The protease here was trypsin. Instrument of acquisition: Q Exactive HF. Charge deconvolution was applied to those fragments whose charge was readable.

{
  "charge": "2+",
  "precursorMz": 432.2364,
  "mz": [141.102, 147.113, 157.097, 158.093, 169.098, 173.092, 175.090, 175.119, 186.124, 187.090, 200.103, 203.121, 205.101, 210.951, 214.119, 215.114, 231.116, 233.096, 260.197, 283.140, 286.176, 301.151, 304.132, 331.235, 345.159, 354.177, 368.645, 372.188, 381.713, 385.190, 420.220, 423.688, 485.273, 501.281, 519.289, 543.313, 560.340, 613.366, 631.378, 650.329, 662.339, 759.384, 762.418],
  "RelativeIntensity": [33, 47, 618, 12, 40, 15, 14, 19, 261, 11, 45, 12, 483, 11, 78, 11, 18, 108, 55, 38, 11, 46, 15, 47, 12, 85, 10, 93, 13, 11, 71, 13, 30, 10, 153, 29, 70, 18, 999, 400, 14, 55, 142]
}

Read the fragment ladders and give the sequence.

For precursor m/z 432.2364 and charge 2+: neutral mass 862.458 Da.

From the C-terminus, the y series, with water plus one proton (19.018) as its origin:
y1 147.113: +128.095 = K
y2 260.197: +113.084 = L/I
y3 331.235: +71.038 = A
y5 560.340: +229.105 = a gap (could be Q + T, in either order)
y6 631.378: +71.038 = A
y7 762.418: +131.040 = M
Step from the final y ion to the whole peptide (MH+): 101.05 = T

b ions in order from the N-terminus, measured from a proton (1.007):
b2 233.096: +232.089 = a gap (could be M + T, in either order)
b3 304.132: +71.036 = A

So far the sequence reads TMA<gap 229.105>ALK, with masses in place of the unread parts. I and L are not distinguished.

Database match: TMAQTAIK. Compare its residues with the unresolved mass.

229.105: QT, 229.106 by calculation
Total: 862.458 Da calculated, 862.458 Da from the precursor.

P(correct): 99%
What each peak is:
- 147.113: y1
- 173.092: internal-TA
- 200.103: internal-AQ
- 205.101: a2
- 233.096: b2
- 260.197: y2
- 283.140: internal-AQT-H2O
- 286.176: internal-TAI
- 301.151: internal-AQT
- 304.132: b3
- 331.235: y3
- 372.188: internal-AQTA
- 381.713: y7^2
- 543.313: y5-NH3
- 560.340: y5
- 613.366: y6-H2O
- 631.378: y6
- 762.418: y7